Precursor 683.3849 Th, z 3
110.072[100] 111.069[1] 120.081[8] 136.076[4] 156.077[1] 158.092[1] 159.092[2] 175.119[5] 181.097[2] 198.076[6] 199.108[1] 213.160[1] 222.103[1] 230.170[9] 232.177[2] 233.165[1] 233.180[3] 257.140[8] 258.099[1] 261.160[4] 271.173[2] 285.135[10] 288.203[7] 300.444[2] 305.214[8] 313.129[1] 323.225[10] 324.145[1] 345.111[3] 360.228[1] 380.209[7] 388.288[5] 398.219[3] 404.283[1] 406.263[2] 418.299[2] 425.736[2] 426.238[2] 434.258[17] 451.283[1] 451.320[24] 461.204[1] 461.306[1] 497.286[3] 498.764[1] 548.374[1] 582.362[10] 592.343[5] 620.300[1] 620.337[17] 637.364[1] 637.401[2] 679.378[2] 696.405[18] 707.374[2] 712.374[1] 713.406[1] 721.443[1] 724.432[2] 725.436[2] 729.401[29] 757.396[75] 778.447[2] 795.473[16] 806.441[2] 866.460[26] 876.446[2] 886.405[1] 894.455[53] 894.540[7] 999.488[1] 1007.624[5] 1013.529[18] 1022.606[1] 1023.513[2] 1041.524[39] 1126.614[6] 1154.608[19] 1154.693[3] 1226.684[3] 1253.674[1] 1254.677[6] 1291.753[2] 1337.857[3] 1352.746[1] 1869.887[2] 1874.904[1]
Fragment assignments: 110.07 is H immonium, 120.08 is F immonium, 159.09 is W immonium, 213.16 is LV internal, 233.17 is FL-CO internal, 257.14 is HF-CO internal, 261.16 is FL internal, 285.14 is HF internal, 305.21 is tag ion, 324.15 is WH internal, 360.23 is FLV internal, 398.22 is HFL internal, 406.26 is a1, 434.26 is b1, 451.32 is y1, 461.20 is WHH internal, 497.29 is HFLV internal, 582.36 is y2, 592.34 is a2, 620.34 is b2, 679.38 is y3-NH3, 696.41 is y3, 729.40 is a3, 757.40 is b3, 778.45 is y4-NH3, 795.47 is y4, 866.46 is a4, 876.45 is b4-H2O, 894.46 is b4, 894.54 is y5, 1007.62 is y6, 1013.53 is a5, 1023.51 is b5-H2O, 1041.52 is b5, 1126.61 is a6, 1154.61 is b6, 1154.69 is y7, 1253.67 is b7, 1291.75 is y8, 1352.75 is b8
Candidates: {"[TMTpro]-EWHHFLVVNMK[TMTpro]": "99%"}
Modified residues: a TMTpro tag on the N-terminus and a TMTpro tag on K11 | Molecular formula: C84[13C]14H148N20[15N]4O21S | Precursor mass error: +0.3 ppm | Cleavages seen: 10 of 10 | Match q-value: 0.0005 | Protein match: Phosphatidylethanolamine-binding protein 1 (PEBP1, P30086) | Species: Homo sapiens | Observed mass: 2047.133 Da | Order taken from the database: none

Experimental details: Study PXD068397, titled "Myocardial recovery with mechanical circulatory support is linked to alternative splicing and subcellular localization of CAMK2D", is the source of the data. Organism(s): Homo sapiens. Enzymatic digestion was performed using trypsin. MS instrument: Q Exactive HF-X. The software merged each recognised isotope cluster into one peak at charge 1.